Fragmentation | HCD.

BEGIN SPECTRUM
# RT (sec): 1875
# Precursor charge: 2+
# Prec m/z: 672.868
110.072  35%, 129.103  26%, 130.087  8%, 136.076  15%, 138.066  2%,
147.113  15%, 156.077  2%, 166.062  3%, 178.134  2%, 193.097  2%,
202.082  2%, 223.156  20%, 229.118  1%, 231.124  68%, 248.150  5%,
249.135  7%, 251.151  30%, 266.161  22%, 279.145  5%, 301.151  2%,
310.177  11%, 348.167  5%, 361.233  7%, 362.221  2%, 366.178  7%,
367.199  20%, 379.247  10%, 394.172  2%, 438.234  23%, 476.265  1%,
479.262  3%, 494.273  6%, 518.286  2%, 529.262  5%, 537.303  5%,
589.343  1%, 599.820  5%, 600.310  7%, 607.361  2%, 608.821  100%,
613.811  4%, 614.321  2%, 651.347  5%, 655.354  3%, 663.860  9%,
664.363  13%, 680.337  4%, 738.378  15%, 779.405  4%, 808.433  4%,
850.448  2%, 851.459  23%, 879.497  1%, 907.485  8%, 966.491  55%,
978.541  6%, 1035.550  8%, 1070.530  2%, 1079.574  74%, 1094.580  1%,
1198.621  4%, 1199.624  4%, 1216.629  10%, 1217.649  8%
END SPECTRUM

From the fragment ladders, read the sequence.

Given a precursor m/z of 672.868 and a charge of 2+, the neutral mass equals 1343.721 Da.

y ions in order from the C-terminus, measured from water plus a proton (19.018):
y1 147.113: +128.095 = K
y2 310.177: +163.064 = Y
y3 367.199: +57.022 = G
y4 438.234: +71.035 = A
y5 537.303: +99.069 = V
y6 651.347: +114.044 = N
y7 738.378: +87.031 = S
y8 851.459: +113.081 = L/I
y9 966.491: +115.032 = D
y10 1079.574: +113.083 = L/I
y11 1216.629: +137.055 = H
Gap from the last y ion to MH+: 128.10 = K

Beginning at a proton (1.007), read the b ions from the N-terminus:
b2 266.161: +265.154 = a gap (could be H + K, in either order)
b3 379.247: +113.086 = L/I
b4 494.273: +115.026 = D
b5 607.361: +113.088 = L/I
b7 808.433: +201.072 = a gap (could be N + S, in either order)
b9 978.541: +170.108 = a gap (could be A + V, or G + L/I, in either order)
b10 1035.550: +57.009 = G
b11 1198.621: +163.071 = Y
MH+ less water exceeds the last b ion by 128.10, corresponding to K

Matched to KHLDLSNVAGYK, 1343.720 Da calc. Telling L from I takes more than these masses.

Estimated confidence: high
Annotated peaks: 110.072: Imm-H, 129.103: y1-H2O, 130.087: y1-NH3, 136.076: Imm-Y, 147.113: y1, 202.082: internal SN, 223.156: internal HL-CO, 229.118: internal LD, 248.150: b2-H2O, 249.135: b2-NH3, 251.151: internal HL, 266.161: b2, 301.151: internal SNV, 310.177: y2, 361.233: b3-H2O, 362.221: b3-NH3, 366.178: internal HLD, 367.199: y3, 379.247: b3, 438.234: y4, 476.265: b4-H2O, 479.262: internal HLDL, 494.273: b4, 518.286: b10^2+, 537.303: y5, 589.343: b5-H2O, 599.820: b11^2+, 600.310: y11-NH3^2+, 607.361: b5, 608.821: y11^2+, 651.347: y6, 663.860: p-H2O^2+, 664.363: p-H2O^2+ iso1, 738.378: y7, 808.433: b7, 851.459: y8, 966.491: y9, 978.541: b9, 1035.550: b10, 1079.574: y10, 1198.621: b11, 1199.624: b11 iso1, 1216.629: y11